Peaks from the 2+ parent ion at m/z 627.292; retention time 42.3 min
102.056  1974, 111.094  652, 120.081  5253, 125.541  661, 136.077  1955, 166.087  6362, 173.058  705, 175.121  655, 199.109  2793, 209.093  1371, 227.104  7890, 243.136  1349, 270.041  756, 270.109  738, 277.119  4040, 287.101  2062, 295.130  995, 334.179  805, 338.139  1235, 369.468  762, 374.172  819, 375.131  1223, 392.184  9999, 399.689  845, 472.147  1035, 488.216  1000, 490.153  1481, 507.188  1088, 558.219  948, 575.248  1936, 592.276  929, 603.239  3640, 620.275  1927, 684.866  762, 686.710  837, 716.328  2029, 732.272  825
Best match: DGNYGLIEPEF [very strong]
Mods: none | Theoretical neutral mass: 1252.5612 Da | Matched intensity: 80% | Cleavages seen: 7 of 10 | Source protein: Ribosome hibernation promoting factor (hpf, A0A1M6BYM2) | Location: 163-173
Interpreted peaks: {"392.184": "y(3)", "227.104": "internal EP", "166.087": "y(1)", "120.081": "immonium F", "277.119": "y(2)-H2O", "603.239": "b(6)-NH3", "199.109": "internal EP-CO", "287.101": "b(3)", "716.328": "b(7)-NH3", "102.056": "immonium E", "136.077": "immonium Y", "620.275": "b(6)", "490.153": "b(5)-NH3", "209.093": "internal EP-H2O", "243.136": "internal IE", "507.188": "b(5)", "295.130": "y(2)", "592.276": "a(6)", "374.172": "y(3)-H2O", "334.179": "internal YGL", "173.058": "b(2)"}

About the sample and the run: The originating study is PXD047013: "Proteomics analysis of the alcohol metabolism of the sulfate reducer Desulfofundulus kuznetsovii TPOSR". Organism of origin: Desulfofundulus sp. TPOSR. The sample: strain: TPOSR (DSM 110707); genome: GCF_011393055.1; material: cells; treatment: lactate (20 mM) as electron donor; time: mid-exponential phase. Protein cleavage by trypsin. Which instrument and fragmentation? Orbitrap Exploris 480 and HCD.